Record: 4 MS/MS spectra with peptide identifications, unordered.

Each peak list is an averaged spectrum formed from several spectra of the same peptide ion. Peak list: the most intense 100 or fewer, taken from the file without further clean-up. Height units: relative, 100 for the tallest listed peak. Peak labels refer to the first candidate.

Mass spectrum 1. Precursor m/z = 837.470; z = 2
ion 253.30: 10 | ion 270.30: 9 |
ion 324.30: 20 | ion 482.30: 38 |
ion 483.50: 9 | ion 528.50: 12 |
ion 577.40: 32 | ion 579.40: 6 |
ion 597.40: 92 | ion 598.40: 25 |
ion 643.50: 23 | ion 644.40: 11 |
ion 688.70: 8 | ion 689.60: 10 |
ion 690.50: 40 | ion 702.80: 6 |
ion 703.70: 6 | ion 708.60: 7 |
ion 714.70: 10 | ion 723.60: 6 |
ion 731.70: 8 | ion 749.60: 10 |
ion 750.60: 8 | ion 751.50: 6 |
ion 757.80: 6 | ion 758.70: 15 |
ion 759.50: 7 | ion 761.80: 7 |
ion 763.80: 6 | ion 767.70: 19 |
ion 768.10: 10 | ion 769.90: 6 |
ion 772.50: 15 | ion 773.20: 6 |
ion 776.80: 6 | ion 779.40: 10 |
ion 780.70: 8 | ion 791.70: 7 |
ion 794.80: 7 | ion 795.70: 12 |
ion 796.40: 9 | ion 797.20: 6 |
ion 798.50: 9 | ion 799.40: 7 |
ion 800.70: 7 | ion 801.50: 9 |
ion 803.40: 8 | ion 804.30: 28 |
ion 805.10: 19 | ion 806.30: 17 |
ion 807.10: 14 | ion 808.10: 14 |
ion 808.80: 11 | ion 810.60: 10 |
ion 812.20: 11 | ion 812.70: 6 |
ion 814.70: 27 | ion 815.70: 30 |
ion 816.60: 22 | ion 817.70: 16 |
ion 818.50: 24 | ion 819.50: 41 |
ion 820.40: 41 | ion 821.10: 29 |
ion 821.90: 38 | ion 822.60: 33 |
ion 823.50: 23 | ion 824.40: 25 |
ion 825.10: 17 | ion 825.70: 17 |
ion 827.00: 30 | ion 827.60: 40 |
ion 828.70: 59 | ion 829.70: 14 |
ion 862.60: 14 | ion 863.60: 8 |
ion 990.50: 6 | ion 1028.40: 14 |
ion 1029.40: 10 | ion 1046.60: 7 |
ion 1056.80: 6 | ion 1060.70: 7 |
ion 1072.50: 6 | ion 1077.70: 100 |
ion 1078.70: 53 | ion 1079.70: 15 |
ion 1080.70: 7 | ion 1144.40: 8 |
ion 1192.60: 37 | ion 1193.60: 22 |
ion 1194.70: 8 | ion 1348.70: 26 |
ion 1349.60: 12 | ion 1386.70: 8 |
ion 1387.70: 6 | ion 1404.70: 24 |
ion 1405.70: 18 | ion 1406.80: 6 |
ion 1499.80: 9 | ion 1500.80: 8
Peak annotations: b2-NH3 (253.30) | b2 (270.30) | b4 (482.30) | b5-H2O (579.40) | b5 (597.40) | b5 isotope (598.40) | y6 (749.60) | parent-H2O²⁺ (828.70) | y7 (862.60) | y7 isotope (863.60) | y8 (990.50) | y9-NH3 (1060.70) | b9 (1072.50) | y9 (1077.70) | y9 isotope (1078.70) | y10 (1192.60) | y10 isotope (1193.60) | y12-H2O (1386.70) | y12 (1404.70) | y12 isotope (1405.70) | b13 (1499.80) | b13 isotope (1500.80)
Assignment: LRPDDSKIFSLQVR - 0.99

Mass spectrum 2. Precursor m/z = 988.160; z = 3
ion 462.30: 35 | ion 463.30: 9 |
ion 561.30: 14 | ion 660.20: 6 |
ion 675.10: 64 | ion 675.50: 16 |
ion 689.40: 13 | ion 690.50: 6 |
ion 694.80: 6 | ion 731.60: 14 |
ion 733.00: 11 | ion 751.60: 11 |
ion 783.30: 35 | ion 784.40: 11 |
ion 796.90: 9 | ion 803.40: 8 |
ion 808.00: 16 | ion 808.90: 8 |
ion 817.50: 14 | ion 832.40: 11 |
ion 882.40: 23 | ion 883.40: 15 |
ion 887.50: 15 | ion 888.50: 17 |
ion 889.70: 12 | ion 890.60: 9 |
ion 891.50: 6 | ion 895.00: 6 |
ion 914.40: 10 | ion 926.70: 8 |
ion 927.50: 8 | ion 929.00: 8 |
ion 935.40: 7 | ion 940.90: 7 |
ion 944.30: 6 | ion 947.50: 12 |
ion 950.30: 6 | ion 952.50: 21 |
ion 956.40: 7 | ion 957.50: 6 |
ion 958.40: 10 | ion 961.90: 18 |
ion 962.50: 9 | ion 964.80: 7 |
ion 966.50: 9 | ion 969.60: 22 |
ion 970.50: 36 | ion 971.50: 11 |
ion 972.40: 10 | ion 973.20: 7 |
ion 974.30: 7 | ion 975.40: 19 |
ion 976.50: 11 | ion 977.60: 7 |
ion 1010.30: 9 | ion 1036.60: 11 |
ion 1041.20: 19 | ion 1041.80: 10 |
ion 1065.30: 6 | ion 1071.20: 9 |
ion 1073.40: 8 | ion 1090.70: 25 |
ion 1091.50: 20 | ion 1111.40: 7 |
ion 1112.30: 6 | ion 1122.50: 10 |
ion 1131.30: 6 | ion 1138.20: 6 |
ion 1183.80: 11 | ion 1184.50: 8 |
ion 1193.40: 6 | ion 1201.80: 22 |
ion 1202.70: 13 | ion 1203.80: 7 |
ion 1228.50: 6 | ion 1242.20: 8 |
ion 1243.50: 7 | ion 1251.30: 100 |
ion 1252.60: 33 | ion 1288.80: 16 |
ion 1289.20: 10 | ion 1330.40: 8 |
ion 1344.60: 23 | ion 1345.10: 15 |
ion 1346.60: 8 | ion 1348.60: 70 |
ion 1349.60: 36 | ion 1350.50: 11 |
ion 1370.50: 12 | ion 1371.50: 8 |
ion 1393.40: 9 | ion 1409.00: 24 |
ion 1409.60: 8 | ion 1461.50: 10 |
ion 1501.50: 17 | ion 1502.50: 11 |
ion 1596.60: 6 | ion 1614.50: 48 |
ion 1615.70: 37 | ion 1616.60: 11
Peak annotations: y3 (462.30) | y3 isotope (463.30) | y4 (561.30) | y11²⁺ (675.10) | y5 (689.40) | y5 isotope (690.50) | y12²⁺ (731.60) | b13²⁺ (751.60) | b6 (783.30) | b6 isotope (784.40) | y13²⁺ (796.90) | b14²⁺ (808.00) | y6 (817.50) | b7 (882.40) | b7 isotope (883.40) | y7 (888.50) | y15²⁺ (926.70) | y8-NH3 (958.40) | y8 (975.40) | y8 isotope (976.50) | b9 (1010.30) | y18²⁺ (1041.20) | b19²⁺ (1073.40) | y19²⁺ (1090.70) | b10 (1111.40) | b10 isotope (1112.30) | y9 (1122.50) | y20²⁺ (1183.80) | b21²⁺ (1201.80) | b22-H2O²⁺ (1242.20) | b22²⁺ or y10 (1251.30) | y22²⁺ (1288.80) | y11 (1348.60) | y11 isotope (1349.60) | b12 (1370.50) | b12 isotope (1371.50) | b24²⁺ (1409.00) | y12 (1461.50) | b13 (1501.50) | b13 isotope (1502.50) | b14 (1614.50) | b14 isotope (1615.70)
Assignment: LLC(cam)PLWVGATC(cam)VMLPEFSAQQVWEK - 0.99

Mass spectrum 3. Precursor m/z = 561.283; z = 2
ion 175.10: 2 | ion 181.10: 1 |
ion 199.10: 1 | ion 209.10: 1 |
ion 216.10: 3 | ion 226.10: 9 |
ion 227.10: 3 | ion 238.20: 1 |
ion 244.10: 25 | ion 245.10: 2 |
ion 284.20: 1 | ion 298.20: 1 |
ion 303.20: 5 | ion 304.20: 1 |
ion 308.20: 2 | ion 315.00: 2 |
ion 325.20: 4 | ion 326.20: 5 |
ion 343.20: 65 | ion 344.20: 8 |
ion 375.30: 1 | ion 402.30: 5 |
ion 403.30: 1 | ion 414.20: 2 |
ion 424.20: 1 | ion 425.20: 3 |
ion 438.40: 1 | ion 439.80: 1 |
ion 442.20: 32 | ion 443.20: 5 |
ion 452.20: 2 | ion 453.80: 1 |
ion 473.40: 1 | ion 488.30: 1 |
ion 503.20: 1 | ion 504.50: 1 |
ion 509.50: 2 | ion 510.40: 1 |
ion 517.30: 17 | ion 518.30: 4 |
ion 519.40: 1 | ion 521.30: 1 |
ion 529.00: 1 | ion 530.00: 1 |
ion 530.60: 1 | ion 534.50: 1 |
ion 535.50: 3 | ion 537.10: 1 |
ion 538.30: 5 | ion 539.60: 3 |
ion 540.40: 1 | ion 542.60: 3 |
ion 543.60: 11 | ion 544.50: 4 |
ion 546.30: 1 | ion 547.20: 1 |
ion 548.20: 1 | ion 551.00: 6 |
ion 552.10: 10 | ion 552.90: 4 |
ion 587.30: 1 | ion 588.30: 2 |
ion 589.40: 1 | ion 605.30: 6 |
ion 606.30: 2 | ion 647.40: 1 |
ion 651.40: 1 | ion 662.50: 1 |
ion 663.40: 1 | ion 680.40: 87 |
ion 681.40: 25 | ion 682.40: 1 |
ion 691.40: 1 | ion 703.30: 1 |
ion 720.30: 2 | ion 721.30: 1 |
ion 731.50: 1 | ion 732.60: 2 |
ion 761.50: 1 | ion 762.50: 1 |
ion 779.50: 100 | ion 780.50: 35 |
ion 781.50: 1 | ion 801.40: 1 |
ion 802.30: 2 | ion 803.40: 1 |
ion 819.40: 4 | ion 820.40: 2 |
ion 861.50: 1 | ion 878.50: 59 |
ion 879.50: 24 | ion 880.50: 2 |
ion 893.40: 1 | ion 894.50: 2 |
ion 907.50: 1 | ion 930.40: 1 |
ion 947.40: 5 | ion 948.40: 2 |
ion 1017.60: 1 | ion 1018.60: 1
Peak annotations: a2 (216.10) | b2-H2O (226.10) | b2 (244.10) | y2 (303.20) | b3-H2O (325.20) | b3-NH3 (326.20) | b3 (343.20) | y3 (402.30) | y3 isotope (403.30) | b4-NH3 (425.20) | b4 (442.20) | b4 isotope (443.20) | y4 (517.30) | y4 isotope (518.30) | parent-H2O²⁺ (552.10) | b5-NH3 (588.30) | b5-NH3 isotope (589.40) | b5 (605.30) | b5 isotope (606.30) | y5 (680.40) | y5 isotope (681.40) | b6 (720.30) | b6 isotope (721.30) | y6 (779.50) | y6 isotope (780.50) | b7-NH3 (802.30) | b7-NH3 isotope (803.40) | b7 (819.40) | b7 isotope (820.40) | y7 (878.50) | y7 isotope (879.50) | b8 (947.40) | b8 isotope (948.40)
Assignment: NEVVYDVQR - 0.99

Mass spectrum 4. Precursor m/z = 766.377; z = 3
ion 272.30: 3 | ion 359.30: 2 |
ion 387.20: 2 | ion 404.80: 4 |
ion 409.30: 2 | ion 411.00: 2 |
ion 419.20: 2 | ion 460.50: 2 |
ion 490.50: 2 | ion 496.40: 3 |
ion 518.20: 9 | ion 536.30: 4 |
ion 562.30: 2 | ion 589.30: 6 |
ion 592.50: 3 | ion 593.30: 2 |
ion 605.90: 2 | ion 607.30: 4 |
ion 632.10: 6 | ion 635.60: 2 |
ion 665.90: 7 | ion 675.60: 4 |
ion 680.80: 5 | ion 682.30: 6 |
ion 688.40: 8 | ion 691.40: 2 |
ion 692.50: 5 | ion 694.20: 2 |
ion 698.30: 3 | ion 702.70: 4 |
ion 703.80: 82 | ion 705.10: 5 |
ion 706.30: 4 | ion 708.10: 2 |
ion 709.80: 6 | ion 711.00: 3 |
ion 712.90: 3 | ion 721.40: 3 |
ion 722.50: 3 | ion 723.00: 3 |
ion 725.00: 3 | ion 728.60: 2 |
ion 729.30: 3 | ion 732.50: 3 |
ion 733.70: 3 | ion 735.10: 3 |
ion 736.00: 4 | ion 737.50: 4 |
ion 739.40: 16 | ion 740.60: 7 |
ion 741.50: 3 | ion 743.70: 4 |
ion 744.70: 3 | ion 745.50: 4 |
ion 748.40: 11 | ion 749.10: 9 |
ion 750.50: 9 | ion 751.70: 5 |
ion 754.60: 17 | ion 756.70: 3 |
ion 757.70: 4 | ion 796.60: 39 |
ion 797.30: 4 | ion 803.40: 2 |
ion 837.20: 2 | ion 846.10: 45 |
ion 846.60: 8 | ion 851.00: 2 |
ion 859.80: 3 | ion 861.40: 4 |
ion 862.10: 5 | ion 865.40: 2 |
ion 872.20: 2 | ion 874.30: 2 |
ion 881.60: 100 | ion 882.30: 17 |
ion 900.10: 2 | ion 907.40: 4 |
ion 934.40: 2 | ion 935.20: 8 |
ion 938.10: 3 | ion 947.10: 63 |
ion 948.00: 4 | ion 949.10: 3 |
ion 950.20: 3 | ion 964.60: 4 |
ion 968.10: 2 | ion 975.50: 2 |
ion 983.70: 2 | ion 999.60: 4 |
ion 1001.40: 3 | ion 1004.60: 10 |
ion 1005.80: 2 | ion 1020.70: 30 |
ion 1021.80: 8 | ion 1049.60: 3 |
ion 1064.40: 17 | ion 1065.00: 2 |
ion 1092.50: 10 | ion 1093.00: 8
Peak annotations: y2 (272.30) | y3 (409.30) | y4 (496.40) | b5-H2O (518.20) | b5 (536.30) | b6 (607.30) | y5 (682.30) | y18-H2O³⁺ (703.80) | y12²⁺ (739.40) | y13²⁺ (796.60) | y14²⁺ (846.10) | y15²⁺ (881.60) | y16²⁺ (947.10) | b18-H2O²⁺ (1004.60) | y17²⁺ (1020.70) | y18²⁺ or y9-H2O (1064.40) | y19²⁺ (1092.50)
Assignment: LGSFMAVNFFTGETLWSHPR - 0.99

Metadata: The sample was sourced from Rattus norvegicus. The fragmentation method was CID. Low-resolution MS/MS; allow 0.5 m/z on fragment masses.